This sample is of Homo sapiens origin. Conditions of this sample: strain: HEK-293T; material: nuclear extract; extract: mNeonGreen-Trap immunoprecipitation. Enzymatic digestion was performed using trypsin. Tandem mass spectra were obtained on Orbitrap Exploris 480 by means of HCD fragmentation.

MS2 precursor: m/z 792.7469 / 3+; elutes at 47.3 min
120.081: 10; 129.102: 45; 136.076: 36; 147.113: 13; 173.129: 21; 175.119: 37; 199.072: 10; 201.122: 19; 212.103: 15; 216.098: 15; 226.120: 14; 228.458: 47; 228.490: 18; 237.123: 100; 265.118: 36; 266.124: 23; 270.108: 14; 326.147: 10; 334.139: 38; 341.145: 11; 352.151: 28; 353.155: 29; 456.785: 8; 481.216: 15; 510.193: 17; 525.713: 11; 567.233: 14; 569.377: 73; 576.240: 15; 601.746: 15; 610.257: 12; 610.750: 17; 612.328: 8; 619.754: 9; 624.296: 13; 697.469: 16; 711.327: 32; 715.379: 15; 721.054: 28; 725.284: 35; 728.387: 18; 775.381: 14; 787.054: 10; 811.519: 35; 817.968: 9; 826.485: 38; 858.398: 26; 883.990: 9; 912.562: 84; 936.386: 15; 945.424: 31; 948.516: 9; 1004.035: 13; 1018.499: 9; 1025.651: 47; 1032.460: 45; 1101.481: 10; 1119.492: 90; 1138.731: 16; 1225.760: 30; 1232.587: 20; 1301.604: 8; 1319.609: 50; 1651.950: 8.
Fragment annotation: 175.119 is y1, 569.377 is y5, 697.469 is y6, 811.519 is y7, 912.562 is y8, 456.785 is y8++, 1025.651 is y9, 1138.731 is y10, 1225.760 is y11, 1651.950 is y15, 826.485 is y15++, 883.990 is y16++, 948.516 is y17++, 721.054 is y19+++, 216.098 is b2, 353.155 is b3, 481.216 is b4, 610.257 is b5, 725.284 is b6, 936.386 is b8, 525.713 is b9++, 576.240 is b10++, 619.754 is b11++, 817.968 is y15-NH3++, 1004.035 is y18-NH3++, 199.072 is b2-NH3, 567.233 is b10-H2O++, 610.750 is b11-H2O++, 326.147 is internal PNN, 510.193 is internal HQED
Putative IDs:
  SQHQEDPNNTSLLTNKPALLR (prob. 0.99)
Modified residues: none; Calculated monoisotopic mass: 2375.2193 Da; Error: -0.2 ppm; Backbone bonds with an ion: 15 of 20; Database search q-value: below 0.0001; Source protein: Nipped-B-like protein (NIPBL, Q6KC79); Protein's organism: Homo sapiens